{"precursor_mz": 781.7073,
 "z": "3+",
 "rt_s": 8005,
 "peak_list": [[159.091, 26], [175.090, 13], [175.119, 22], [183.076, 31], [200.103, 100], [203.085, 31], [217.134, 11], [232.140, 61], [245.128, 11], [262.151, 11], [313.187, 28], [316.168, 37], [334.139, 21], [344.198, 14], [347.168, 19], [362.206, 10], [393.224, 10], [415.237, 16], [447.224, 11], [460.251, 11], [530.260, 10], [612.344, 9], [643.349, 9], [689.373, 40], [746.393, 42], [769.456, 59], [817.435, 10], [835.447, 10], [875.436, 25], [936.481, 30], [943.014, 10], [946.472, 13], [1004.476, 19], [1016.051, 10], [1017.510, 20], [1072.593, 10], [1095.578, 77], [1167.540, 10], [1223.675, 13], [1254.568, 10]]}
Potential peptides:
1. AMLVIDMPFASYEEGPAQAFR (almost certain, 99%)
PTMs: none
Intensity explained: 34%
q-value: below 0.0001
Protein: 3-methyl-2-oxobutanoate hydroxymethyltransferase (panB, Q5LWP5)
Position in protein: 83-103
Taxon: Ruegeria pomeroyi
Order not shown by the fragments: A1-M2, I5-D6, M7-A10, P16-Q18, A19-F20
Fragment annotation:
| m/z | ion |
|---|---|
| 175.090 | a2 |
| 175.119 | y1 |
| 203.085 | b2 |
| 316.168 | b3 |
| 344.198 | int. MLV |
| 347.168 | int. QAF |
| 393.224 | y3 |
| 415.237 | b4 |
| 643.349 | b6 |
| 689.373 | y6 |
| 746.393 | y7 |
| 875.436 | y8 |
| 1004.476 | y9 |
| 1167.540 | y10 |
| 1254.568 | y11 |

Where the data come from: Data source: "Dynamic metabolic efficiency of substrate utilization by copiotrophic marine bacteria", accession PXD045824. Species in the dataset: Alteromonas macleodii and Ruegeria pomeroyi DSS-3. Sample conditions: strain: DSS-3; material: cells; medium: glucose + acetate. Enzyme: trypsin. Instrument = Orbitrap Fusion.